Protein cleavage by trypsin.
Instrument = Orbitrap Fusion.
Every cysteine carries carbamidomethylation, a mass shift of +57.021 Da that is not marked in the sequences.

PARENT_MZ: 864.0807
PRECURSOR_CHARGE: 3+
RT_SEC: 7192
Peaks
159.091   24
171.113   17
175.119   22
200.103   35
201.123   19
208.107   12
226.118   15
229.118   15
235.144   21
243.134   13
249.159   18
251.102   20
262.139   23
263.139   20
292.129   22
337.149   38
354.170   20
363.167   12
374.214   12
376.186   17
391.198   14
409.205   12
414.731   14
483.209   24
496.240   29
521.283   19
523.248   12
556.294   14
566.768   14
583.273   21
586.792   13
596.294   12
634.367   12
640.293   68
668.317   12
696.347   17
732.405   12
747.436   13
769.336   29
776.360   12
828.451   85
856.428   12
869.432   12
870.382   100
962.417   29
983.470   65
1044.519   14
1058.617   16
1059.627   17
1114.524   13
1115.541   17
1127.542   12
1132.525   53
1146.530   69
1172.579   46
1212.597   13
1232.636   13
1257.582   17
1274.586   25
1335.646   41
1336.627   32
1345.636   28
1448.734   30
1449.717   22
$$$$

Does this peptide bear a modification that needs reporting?
No reportable modification.

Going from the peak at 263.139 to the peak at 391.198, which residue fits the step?
Taking the difference yields 128.059, in agreement with glutamine (Q), residue mass 128.059.

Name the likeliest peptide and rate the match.
VYQGQEAADLGLAQYITEGSSFDK [99%]

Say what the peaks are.
int LG (171.11), int AQ (200.10), int DL-CO (201.12), int DL (229.12), a2 (235.14), y2 (262.14), b2 (263.14), int YQ (292.13), int AQY (363.17), b3 (391.20), y3 (409.21), y4 (496.24), y5 (583.27), y6 (640.29), y7 (769.34), b7 (776.36), y8 (870.38), b9 (962.42), y9 (983.47), b11-H2O (1114.52), b11 (1132.53), y10 (1146.53), y11 (1274.59), y12 (1345.64)

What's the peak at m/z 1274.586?
The peak at m/z 1274.586 is the ion y11, which here means the last 11 residues (QYITEGSSFDK), charge 1+.

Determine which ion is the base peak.
m/z 870.382 represents y8, namely the last 8 residues (TEGSSFDK), charge 1+.

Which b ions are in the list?
b2, b3, b7, b9 and b11.

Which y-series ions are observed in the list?
y2, y3, y4, y5, y6, y7, y8, y9, y10, y11 and y12.